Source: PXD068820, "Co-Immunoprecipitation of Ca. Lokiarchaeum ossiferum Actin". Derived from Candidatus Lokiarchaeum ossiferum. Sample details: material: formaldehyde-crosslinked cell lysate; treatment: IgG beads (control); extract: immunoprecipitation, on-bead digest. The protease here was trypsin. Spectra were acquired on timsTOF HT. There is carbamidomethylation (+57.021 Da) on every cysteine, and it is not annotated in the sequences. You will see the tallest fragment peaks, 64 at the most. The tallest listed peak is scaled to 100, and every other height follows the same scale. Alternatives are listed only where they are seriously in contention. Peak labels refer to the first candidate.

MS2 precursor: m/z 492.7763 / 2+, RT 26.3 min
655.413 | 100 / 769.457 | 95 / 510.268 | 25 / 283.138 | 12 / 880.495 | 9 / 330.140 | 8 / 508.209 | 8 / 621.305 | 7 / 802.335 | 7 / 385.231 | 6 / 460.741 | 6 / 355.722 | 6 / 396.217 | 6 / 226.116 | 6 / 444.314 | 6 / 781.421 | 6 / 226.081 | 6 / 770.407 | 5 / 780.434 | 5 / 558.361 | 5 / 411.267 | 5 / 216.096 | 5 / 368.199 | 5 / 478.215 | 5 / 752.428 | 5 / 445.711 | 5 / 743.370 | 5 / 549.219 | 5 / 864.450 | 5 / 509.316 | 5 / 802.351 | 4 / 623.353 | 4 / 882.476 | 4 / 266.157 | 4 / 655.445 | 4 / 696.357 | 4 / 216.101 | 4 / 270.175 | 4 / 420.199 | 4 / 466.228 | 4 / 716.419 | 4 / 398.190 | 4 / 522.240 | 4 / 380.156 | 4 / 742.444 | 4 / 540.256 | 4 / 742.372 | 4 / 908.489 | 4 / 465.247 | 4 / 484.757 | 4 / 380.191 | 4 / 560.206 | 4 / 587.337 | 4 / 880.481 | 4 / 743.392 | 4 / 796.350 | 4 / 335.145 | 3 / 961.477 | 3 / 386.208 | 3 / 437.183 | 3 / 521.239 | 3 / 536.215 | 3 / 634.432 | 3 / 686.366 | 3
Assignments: 444.31 = y_4; 558.36 = y_5; 655.41 = y_6; 769.46 = y_7; 385.23 = y_7^2; 216.10 = b_2; 330.14 = b_3; 752.43 = y_7-NH3; 880.50 = y_8-NH3; 283.14 = PNA internal
Potential peptides: {"SQNPNALLK": "98%"}
Mods: none
Formula: C42H73N13O14
Calculated mass: 983.5400 Da
Neutral mass: 983.538 Da